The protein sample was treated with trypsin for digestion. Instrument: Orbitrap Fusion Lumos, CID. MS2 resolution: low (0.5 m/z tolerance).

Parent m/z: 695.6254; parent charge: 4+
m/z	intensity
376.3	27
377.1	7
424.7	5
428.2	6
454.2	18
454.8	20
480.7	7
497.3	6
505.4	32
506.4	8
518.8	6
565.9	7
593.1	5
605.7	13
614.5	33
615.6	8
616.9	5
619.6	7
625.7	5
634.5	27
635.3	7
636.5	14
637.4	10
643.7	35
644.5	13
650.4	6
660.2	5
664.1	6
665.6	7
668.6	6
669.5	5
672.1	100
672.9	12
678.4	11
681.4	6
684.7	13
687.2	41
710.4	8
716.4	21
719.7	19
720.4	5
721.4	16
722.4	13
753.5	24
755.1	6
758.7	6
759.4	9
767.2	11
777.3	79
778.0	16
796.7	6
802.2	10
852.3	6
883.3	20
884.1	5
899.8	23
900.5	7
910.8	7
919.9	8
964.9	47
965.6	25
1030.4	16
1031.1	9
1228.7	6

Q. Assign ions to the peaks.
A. 376.3 is y1; 505.4 is y2; 634.5 is y3; 721.4 is y4; 565.9 is y7^2; 614.5 is y8^2; 755.1 is y11^2; 454.2 is b7^2; 636.5 is b11^2; 672.1 is b12^2; 720.4 is b13^2; 777.3 is b14^2; 883.3 is b16^2; 964.9 is b17^2; 1030.4 is b18^2; 377.1 is y1 isotope; 506.4 is y2 isotope; 635.3 is y3 isotope

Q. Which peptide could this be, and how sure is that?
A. (tmt)-RGPGNPVPGPLAPLPDYMSEEK(tmt)
Conf.: 0.99